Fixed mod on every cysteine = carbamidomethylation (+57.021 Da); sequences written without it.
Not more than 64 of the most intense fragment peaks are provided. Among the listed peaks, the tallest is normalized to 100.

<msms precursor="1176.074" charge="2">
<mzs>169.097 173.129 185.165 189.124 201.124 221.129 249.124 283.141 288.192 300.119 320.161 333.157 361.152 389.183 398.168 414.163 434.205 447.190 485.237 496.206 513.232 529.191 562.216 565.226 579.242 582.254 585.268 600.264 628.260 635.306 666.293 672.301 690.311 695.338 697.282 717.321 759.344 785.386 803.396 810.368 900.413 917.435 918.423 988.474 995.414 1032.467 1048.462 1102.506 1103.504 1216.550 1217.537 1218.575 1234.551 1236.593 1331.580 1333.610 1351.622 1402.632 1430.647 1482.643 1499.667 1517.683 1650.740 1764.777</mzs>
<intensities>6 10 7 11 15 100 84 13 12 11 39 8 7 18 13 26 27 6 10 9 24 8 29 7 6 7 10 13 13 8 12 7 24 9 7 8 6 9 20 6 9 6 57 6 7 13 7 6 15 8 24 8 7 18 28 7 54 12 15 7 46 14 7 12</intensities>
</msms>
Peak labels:
189.124  y2
288.192  y3
249.124  b2
320.161  b3
434.205  b4
717.321  b7
995.414  b9
1236.593  b11
1351.622  b12
1650.740  b15
1764.777  b16
585.268  b6-NH3
1218.575  b11-H2O
1333.610  b12-H2O
1517.683  b14-H2O
759.344  b14-H2O(2+)
221.129  a2
169.097  int PA
173.129  int SI-CO
201.124  int SI
283.141  int ANP
300.119  int DPS
333.157  int FAN
398.168  int NPAD
414.163  int PSDN
447.190  int PADY
513.232  int PSDNV
562.216  int PADYD
600.264  int PSDNVS
690.311  int PADYDK
Potential peptides:
1) TFANPADYDKIDPSDNVSIVGL, 0.99
Calculated monoisotopic mass: 2350.1329 Da | Cleavages seen: 11 of 21 | Protein match: Probable aconitate hydratase, mitochondrial (aco-2, P34455) | Position in protein: 702-723 | Order not shown by the fragments: T1-F2, P5-D7, Y8-D9, K10-I11, P13-D15, V17-I19, G21-L22

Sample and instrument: Sample organism: Caenorhabditis elegans. Cleavage enzyme: chymotrypsin.